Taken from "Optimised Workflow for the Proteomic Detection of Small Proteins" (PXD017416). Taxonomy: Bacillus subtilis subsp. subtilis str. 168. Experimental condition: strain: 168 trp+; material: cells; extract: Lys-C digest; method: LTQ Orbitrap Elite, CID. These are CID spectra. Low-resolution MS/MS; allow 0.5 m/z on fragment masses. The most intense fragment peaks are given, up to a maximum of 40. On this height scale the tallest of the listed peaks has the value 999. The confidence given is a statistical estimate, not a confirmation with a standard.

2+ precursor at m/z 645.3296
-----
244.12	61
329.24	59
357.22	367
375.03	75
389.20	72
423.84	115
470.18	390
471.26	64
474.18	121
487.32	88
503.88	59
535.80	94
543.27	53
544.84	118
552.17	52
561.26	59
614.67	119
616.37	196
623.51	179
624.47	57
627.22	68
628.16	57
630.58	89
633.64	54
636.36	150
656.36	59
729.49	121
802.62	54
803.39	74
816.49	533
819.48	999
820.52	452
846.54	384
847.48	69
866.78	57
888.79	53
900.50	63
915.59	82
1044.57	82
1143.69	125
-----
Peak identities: 357.22 b3-H2O | 375.03 b3 | 474.18 b4 | 487.32 y4 | 543.27 b5-H2O | 561.26 b5 | 616.37 y5 | 636.36 precursor-H2O++ | 656.36 b6-H2O | 729.49 y6 | 803.39 b7 | 816.49 y7 | 915.59 y8 | 1044.57 b9 | 1143.69 b10
What it could be: {"[+43.0058]-DTDVSIEQIVK": "leaning, 70%"}
Measured neutral mass: 1288.645 Da